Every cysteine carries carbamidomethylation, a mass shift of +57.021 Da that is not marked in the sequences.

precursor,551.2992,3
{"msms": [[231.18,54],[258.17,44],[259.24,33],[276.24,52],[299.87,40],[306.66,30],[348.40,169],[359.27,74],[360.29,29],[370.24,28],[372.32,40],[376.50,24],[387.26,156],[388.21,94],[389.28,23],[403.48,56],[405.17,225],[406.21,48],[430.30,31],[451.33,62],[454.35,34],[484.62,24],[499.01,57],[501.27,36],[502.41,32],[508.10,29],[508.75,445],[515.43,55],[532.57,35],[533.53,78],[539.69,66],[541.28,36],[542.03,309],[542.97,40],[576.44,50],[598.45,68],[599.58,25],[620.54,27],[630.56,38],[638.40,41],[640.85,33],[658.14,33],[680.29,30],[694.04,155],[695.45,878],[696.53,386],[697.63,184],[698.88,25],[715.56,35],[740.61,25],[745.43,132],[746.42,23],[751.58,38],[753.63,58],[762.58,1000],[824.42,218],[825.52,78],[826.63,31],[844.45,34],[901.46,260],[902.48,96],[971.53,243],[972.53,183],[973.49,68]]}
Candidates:
1. KHAVMAIGVDEEPKK, confident, 99%
Calculated monoisotopic mass: 1650.8763 Da
Mass error: -0.3 ppm
Explained intensity: 37%
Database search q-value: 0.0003
Precursor neutral mass: 1650.876 Da
Stretches of unproven order: A3-A6, D10-E11, P13-K15
Peak identities: 372.32 = y3; 501.27 = y4; 745.43 = y6; 844.45 = y7; 901.46 = y8; 451.33 = y8^2; 694.04 = y13^2; 762.58 = y14^2; 508.75 = y14^3; 638.40 = b6; 405.17 = b8^2; 576.44 = b11^2; 640.85 = b12^2; 746.42 = y6+i; 902.48 = y8+i

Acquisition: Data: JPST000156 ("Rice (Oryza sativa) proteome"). Organism: Oryza sativa. Recorded for this sample: material: undifferentiated cultured cells; extract: tryptic digest. Proteolytic enzyme: trypsin. Data were collected on LTQ Orbitrap. The fragment scans are low resolution (about ±0.5 m/z).